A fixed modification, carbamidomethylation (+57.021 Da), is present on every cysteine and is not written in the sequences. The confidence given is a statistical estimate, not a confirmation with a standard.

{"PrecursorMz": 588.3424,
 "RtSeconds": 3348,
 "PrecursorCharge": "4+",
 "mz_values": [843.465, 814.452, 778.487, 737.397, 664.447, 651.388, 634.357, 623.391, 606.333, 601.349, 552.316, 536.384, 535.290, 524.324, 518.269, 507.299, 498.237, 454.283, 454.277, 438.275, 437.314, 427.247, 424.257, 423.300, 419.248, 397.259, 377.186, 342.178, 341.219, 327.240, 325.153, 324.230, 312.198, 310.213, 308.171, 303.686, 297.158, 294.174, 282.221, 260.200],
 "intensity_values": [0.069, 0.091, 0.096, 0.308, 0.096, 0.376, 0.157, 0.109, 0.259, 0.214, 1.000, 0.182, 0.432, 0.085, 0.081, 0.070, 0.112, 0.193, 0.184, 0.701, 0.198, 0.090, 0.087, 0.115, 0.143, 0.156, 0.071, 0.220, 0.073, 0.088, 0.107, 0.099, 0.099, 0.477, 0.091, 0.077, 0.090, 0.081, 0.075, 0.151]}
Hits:
* LLPLVQNVYVPRDELFGHLK [confident]
Mods: none
Elemental formula: C111H176N28O28
Monoisotopic mass: 2349.3209 Da
Precursor error: +8.3 ppm
Matched intensity: 70%
Backbone bonds with an ion: 12 of 19
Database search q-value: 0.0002
From protein: Lipoxygenase (LOC123452148, F2CWD2)
Taxon: Hordeum vulgare
Residues whose order the peaks leave open: L1-P3, Y9-V10, P11-D13, E14-L15, L19-K20
Peak assignments: 260.200 = y2, 310.213 = PLV internal, 324.230 = b3, 341.219 = LVQ internal, 342.178 = VQN internal, 377.186 = NVY internal, 397.259 = y3, 423.300 = LPLV internal, 437.314 = b4, 438.275 = PLVQ internal, 454.277 = y4, 498.237 = PRDE internal, 536.384 = b5, 552.316 = PLVQN internal, 601.349 = y5, 606.333 = y10(2+), 651.388 = PLVQNV internal, 664.447 = b6, 737.397 = y12(2+), 778.487 = b7, 843.465 = y7

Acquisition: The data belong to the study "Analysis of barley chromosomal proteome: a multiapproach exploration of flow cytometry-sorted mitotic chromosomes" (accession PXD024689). The biological material was derived from Hordeum vulgare. Experimental condition: strain: Morex. The digestion used trypsin. Which instrument? maXis.